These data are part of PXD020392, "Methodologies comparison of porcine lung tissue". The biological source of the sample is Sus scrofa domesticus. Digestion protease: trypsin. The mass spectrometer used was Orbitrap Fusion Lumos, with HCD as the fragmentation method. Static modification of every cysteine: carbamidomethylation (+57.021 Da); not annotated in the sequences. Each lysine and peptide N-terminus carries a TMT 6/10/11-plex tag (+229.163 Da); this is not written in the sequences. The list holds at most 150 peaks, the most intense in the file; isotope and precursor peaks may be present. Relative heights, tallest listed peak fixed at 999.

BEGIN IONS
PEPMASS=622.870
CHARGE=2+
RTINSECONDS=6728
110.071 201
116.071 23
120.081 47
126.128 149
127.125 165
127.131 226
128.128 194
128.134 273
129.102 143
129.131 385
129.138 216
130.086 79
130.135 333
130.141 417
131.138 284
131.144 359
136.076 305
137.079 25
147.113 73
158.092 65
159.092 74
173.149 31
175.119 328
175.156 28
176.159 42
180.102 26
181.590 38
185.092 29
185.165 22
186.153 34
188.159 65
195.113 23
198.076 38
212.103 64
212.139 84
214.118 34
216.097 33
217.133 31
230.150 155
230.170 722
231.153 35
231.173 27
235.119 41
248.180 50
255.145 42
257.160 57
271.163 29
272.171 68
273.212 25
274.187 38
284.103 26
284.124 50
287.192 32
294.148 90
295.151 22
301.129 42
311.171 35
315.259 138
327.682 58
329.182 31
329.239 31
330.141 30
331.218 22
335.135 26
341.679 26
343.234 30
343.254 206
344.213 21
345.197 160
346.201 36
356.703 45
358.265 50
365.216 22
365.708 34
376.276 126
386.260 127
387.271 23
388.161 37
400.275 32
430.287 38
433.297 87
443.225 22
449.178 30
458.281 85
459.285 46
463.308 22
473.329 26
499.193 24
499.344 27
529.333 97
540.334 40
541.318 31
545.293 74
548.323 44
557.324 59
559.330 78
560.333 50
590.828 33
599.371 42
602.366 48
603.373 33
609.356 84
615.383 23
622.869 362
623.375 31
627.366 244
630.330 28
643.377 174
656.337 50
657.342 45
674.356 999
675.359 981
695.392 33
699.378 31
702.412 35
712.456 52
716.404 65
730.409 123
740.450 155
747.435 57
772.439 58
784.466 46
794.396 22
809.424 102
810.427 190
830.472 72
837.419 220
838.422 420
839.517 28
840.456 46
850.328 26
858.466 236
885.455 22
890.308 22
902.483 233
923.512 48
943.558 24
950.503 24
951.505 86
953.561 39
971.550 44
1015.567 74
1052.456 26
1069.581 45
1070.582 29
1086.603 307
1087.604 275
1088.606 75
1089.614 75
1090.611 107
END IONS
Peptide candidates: {"IWNSQLVR": 0.99}
PTMs: only the fixed ones | Theoretical neutral mass: 1243.7240 Da | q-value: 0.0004 | Neutral mass: 1243.725 Da | Order taken from the database: none
Assignments:
reporter 126.128
reporter 127.125
reporter 127.131
reporter 128.128
reporter 128.134
reporter 129.131
reporter 129.138
reporter 130.135
reporter 130.141
reporter 131.138
reporter 131.144
y_1-NH3 158.092
Imm-W 159.092
y_1 175.119
whole tag 230.170
whole tag+i 231.173
y_2-NH3 257.160
y_2 274.187
int(SQL-H2O) 311.171
a_1 315.259
int(SQL) 329.182
int(NSQ) 330.141
b_1 343.254
y_3 387.271
int(WNS) 388.161
int(NSQL) 443.225
b_2 529.333
y_5 602.366
y_5+i 603.373
a_3 615.383
prec^2 622.869
prec^2+i 623.375
b_3 643.377
y_6-NH3 699.378
a_4 702.412
y_6 716.404
b_4 730.409
a_5 830.472
b_5-H2O 840.456
b_5 858.466
y_7-NH3 885.455
y_7 902.483
a_6 943.558
b_6 971.550